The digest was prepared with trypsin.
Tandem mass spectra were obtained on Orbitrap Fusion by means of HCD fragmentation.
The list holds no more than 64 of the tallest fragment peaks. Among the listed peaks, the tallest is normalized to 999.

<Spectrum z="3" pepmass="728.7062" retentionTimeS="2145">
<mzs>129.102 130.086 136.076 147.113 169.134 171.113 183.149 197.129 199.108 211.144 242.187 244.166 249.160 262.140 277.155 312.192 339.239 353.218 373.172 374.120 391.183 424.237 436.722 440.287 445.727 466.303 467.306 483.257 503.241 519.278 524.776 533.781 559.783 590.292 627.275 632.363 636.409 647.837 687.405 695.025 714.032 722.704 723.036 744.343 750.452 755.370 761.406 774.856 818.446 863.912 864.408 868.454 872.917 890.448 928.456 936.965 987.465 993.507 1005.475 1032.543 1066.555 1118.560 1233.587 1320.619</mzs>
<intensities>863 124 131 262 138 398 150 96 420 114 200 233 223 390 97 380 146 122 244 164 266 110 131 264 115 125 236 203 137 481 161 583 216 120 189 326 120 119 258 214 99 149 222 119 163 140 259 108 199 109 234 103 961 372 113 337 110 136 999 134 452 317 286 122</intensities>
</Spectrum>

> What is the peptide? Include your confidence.
TPIKPVNNSDIDEEIKEDK
Estimated confidence: 0.99

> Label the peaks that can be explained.
147.113 (y1+ +K) | 262.140 (y2+ +D) | 391.183 (y3+ +E) | 519.278 (y4+ +K) | 632.363 (y5+ +I) | 761.406 (y6+ +E) | 890.448 (y7+ +E) | 445.727 (y7++) | 1005.475 (y8+ +D) | 503.241 (y8++) | 1118.560 (y9+ +I) | 559.783 (y9++) | 1233.587 (y10+ +D) | 1320.619 (y11+ +S) | 774.856 (y13++ +NN) | 872.917 (y15++ +PV) | 936.965 (y16++ +K) | 993.507 (y17++ +I) | 695.025 (y18+++ +P) | 199.108 (b2+ +TP) | 312.192 (b3+ +I) | 440.287 (b4+ +K) | 636.409 (b6+ +PV) | 750.452 (b7+ +N) | 1066.555 (b10+ +NSD) | 533.781 (b10++) | 647.837 (b12++ +ID) | 129.102 (y1-H2O+) | 130.086 (y1-NH3+) | 373.172 (y3-H2O+) | 436.722 (y7-H2O++) | 987.465 (y8-H2O+) | 863.912 (y15-H2O++) | 864.408 (y15-NH3++) | 928.456 (y16-NH3++) | 424.237 (b8-NH3++) | 524.776 (b10-H2O++) | 171.113 (a2+) | 722.704 (precursor-H2O+++) | 723.036 (precursor-NH3+++) | 169.134 (int(PV-CO)) | 183.149 (int(PI-CO)) | 197.129 (int(PV)) | 211.144 (int(PI)) | 242.187 (int(IK)) | 339.239 (int(PIK)) | 374.120 (int(DEE)) | 627.275 (int(PVNNSD))